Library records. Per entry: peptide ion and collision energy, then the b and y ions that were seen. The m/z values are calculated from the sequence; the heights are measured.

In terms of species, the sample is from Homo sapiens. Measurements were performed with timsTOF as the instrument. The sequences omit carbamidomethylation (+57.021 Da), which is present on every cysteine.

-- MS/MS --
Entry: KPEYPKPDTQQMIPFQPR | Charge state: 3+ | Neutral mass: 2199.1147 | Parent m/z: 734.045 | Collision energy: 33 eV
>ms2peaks
615.3137 Th, 22 b5
644.3515 Th, 29 y5
722.3505 Th, 18 b12^2+
729.3639 Th, 100 y12^2+
743.4086 Th, 44 b6
757.4355 Th, 39 y6
778.8925 Th, 41 b13^2+
888.4760 Th, 6 y7
1016.5346 Th, 48 y8
1144.5931 Th, 13 y9

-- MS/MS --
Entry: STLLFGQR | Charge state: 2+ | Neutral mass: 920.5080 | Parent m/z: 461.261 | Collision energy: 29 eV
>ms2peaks
360.1990 Th, 18 y3
415.2551 Th, 17 b4
507.2674 Th, 66 y4
562.3235 Th, 14 b5
620.3515 Th, 100 y5
733.4355 Th, 34 y6
834.4832 Th, 7 y7

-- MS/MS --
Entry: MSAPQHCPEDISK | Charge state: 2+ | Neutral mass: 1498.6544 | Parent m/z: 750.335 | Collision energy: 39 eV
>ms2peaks
387.1697 Th, 100 b4
688.3512 Th, 80 y6
812.3178 Th, 41 b7
848.3818 Th, 24 y7
985.4407 Th, 83 y8
1266.5242 Th, 32 b11

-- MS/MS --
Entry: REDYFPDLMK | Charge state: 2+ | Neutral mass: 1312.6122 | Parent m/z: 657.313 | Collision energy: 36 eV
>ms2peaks
286.1510 Th, 56 b2
391.2374 Th, 10 y3
401.1779 Th, 63 b3
506.2643 Th, 74 y4
564.2413 Th, 73 b4
603.3171 Th, 66 y5
711.3097 Th, 21 b5
808.3624 Th, 45 b6
913.4488 Th, 20 y7
923.3893 Th, 100 b7
1036.4734 Th, 59 b8
1157.5183 Th, 47 y9
1167.5139 Th, 18 b9